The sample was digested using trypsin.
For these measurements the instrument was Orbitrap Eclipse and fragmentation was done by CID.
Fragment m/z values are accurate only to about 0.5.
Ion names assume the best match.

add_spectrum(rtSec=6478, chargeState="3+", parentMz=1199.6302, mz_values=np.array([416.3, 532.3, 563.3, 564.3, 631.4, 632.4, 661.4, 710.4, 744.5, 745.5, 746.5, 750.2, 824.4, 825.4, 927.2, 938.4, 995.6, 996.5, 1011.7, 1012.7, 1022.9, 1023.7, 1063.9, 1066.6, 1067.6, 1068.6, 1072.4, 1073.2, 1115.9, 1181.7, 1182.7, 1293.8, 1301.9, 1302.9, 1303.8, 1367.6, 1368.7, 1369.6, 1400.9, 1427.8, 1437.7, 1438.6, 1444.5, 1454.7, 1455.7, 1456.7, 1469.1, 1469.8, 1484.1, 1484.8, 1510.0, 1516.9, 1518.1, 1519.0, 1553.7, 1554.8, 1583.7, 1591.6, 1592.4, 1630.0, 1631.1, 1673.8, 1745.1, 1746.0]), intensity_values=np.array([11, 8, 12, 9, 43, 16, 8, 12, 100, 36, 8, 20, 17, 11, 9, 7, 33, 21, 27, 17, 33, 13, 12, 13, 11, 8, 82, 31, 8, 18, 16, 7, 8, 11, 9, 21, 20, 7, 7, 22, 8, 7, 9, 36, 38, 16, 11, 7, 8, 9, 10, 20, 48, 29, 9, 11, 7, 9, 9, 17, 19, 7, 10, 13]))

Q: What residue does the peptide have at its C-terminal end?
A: Arginine, R.

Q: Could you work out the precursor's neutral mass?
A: That works out to 3595.869 Da: (m/z − 1.00728) × 3.

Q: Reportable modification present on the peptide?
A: Yes: a TMTpro tag on the N-terminus.

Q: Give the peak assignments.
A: 416.3 [y3 +LQR], 563.3 [y4 +F], 710.4 [y5 +F], 824.4 [y6 +N], 938.4 [y7 +N], 995.6 [y8 +G], 1066.6 [y9 +A], 1181.7 [y10 +D], 1367.6 [y12 +GE], 1454.7 [y13 +S], 1553.7 [y14 +V], 927.2 [y17^2 +GNQ], 1293.8 [y24^2], 1484.1 [y28^2], 532.3 [b2 +[+304.2071]-NL], 631.4 [b3 +V], 744.5 [b4 +L], 1011.7 [b7 +PGI], 1302.9 [b10 +GSF], 1516.9 [b12 +TI], 1630.0 [b13 +I], 1745.1 [b14 +D], 1022.9 [b17^2 +GNQ], 1072.4 [b18^2 +V], 1115.9 [b19^2 +S], 1301.9 [b23^2], 1444.5 [b26^2 +GNN], 1518.1 [b27^2 +F], 1591.6 [b28^2 +F], 1437.7 [y13-17], 632.4 [b3 M+1], 745.5 [b4 M+1], 825.4 [y6 M+1], 996.5 [y8 M+1], 1012.7 [b7 M+1], 1067.6 [y9 M+1], 1182.7 [y10 M+1], 1303.8 [b10 M+1], 1368.7 [y12 M+1], 1438.6 [y13-17 M+1], 1455.7 [y13 M+1], 1631.1 [b13 M+1], 1746.0 [b14 M+1]

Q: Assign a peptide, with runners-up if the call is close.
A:
#1 [+304.2071]-NLVLPGIGSFTIIDGNQVSGEDAGNNFFLQR, 99%

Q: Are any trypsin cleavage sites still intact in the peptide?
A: There are none.

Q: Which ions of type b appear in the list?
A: b2, b3, b4, b7, b10, b12, b13, b14, b17, b18, b19, b23, b26, b27 and b28.

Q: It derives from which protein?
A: NEDD8-activating enzyme E1 regulatory subunit (NAE1, Q13564), residues 48 to 78.